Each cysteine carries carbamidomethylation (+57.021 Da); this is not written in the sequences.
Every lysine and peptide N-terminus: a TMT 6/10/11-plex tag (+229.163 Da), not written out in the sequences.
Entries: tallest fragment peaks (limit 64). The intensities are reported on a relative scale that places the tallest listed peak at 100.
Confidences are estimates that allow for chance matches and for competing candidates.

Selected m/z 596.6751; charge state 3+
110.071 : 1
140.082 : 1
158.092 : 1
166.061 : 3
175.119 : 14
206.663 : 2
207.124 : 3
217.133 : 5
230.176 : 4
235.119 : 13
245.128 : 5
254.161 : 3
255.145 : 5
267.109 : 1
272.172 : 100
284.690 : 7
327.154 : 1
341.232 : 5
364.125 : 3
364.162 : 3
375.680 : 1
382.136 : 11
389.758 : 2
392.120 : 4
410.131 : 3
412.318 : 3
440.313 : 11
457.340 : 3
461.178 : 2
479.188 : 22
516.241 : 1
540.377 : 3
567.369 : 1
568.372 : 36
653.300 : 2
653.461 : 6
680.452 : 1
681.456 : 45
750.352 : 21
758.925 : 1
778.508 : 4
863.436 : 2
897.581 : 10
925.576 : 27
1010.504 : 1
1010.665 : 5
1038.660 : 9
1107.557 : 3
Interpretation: PIQLPFIPHEDPR
Probability correct: 99%
Close rivals: none
Chemical formula: C81[13C]4H131N20[15N]O21
Share of listed intensity explained: 86%
Bonds covered: 9 of 12
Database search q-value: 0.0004
Measured neutral mass: 1787.003 Da
Residues the ladder does not order: P1-Q3, E10-D11
Assigned peaks:
110.071 : 1 "imm(H)"
140.082 : 1 "?"
158.092 : 1 "y1-NH3"
166.061 : 3 "?"
175.119 : 14 "y1"
206.663 : 2 "?"
207.124 : 3 "internal PH-CO"
217.133 : 5 "internal PF-CO"
230.176 : 4 "?"
235.119 : 13 "internal PH"
245.128 : 5 "internal PF"
254.161 : 3 "y2-H2O"
255.145 : 5 "y2-NH3"
267.109 : 1 "internal HE"
272.172 : 100 "y2"
284.690 : 7 "?"
327.154 : 1 "y5++"
341.232 : 5 "?"
364.125 : 3 "internal HED-H2O"
364.162 : 3 "internal PHE"
375.680 : 1 "y6++"
382.136 : 11 "internal HED"
389.758 : 2 "?"
392.120 : 4 "?"
410.131 : 3 "?"
412.318 : 3 "?"
440.313 : 11 "?"
457.340 : 3 "?"
461.178 : 2 "?"
479.188 : 22 "internal PHED"
516.241 : 1 "y4"
540.377 : 3 "?"
567.369 : 1 "?"
568.372 : 36 "b3"
653.300 : 2 "y5"
653.461 : 6 "?"
680.452 : 1 "?"
681.456 : 45 "b4"
750.352 : 21 "y6"
758.925 : 1 "b11++"
778.508 : 4 "b5"
863.436 : 2 "y7"
897.581 : 10 "a6"
925.576 : 27 "b6"
1010.504 : 1 "y8"
1010.665 : 5 "a7"
1038.660 : 9 "b7"
1107.557 : 3 "y9"

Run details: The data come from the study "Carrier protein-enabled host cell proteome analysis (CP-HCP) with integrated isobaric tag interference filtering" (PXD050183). The sample material stems from Escherichia coli. Sample details: strain: DH5-alpha; material: cell lysate digest; medium: LB broth. Protease for the digest: trypsin. The measurements used Orbitrap Fusion as the mass spectrometer and HCD for fragmentation.